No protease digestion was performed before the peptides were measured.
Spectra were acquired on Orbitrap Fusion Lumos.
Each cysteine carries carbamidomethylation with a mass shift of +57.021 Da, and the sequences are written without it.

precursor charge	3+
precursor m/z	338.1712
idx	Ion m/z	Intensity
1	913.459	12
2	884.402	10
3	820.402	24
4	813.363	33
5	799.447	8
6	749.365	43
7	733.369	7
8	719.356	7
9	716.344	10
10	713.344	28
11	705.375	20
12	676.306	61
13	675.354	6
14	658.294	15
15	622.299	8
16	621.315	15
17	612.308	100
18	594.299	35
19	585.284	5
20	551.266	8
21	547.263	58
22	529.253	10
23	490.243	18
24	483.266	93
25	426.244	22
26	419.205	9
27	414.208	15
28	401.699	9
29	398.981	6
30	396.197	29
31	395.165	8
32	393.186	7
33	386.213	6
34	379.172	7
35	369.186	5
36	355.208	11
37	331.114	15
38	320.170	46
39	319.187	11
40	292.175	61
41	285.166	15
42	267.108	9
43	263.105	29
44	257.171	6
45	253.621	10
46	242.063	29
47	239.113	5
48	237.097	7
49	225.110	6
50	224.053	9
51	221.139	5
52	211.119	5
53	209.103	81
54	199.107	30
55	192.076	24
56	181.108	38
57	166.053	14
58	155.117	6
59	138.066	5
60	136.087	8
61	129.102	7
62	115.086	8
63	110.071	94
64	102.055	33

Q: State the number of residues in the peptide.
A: Number of residues: 9.

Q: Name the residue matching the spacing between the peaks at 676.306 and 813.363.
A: Taking the difference yields 137.057, in agreement with histidine (H), residue mass 137.059.

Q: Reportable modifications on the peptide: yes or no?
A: Yes, the peptide bears oxidation on M9.

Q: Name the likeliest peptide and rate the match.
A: KAHEGARPM[+15.9949]
Posterior probability: 0.99

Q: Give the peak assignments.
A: {"102.06": "imm E", "110.07": "imm H", "166.05": "y(1)", "199.11": "y(2)-64", "225.11": "b(4)-17^2", "253.62": "b(5)-17^2", "263.11": "y(2)", "285.17": "int GAR", "319.19": "b(3)-18", "320.17": "b(3)-17", "355.21": "y(3)-64", "395.17": "int AHEG", "414.21": "int EGAR", "419.21": "y(3)", "426.24": "y(4)-64", "483.27": "y(5)-64", "490.24": "y(4)", "547.26": "y(5)", "594.30": "b(6)", "612.31": "y(6)-64", "658.29": "y(6)-18", "676.31": "y(6)", "733.37": "b(7)-17", "749.37": "y(7)-64", "813.36": "y(7)", "820.40": "y(8)-64", "884.40": "y(8)"}

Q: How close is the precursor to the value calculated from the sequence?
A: The error is -0.2 ppm, given a calculated m/z of 338.1713.

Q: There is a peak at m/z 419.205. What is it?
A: You are looking at y(3) at m/z 419.205, which corresponds to the last 3 residues (RPM), charge 1+.